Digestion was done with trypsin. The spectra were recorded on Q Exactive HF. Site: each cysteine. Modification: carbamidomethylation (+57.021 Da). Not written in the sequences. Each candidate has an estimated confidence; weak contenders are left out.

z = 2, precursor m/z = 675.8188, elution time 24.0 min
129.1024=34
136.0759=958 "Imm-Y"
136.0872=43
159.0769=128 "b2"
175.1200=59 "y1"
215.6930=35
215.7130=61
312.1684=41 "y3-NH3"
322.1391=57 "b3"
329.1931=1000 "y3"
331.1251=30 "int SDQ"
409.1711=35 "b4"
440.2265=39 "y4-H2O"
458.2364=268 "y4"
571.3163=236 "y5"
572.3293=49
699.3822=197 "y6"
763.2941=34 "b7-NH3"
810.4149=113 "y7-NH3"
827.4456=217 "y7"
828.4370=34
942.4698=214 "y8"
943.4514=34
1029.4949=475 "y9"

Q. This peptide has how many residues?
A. 12 amino acid residues.

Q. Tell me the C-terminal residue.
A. R = arginine.

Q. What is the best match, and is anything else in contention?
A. TGYSDQQLEPGR
P(correct): 99%

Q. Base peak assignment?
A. Ion: y3. m/z: 329.1931. Corresponds to the last 3 residues (PGR), charge 1+.

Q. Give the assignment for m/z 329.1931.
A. Peak m/z 329.1931 -> y3: the last 3 residues (PGR), charge 1+.

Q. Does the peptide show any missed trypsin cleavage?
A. None present.

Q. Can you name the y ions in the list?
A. y1, y3, y4, y5, y6, y7, y8 and y9.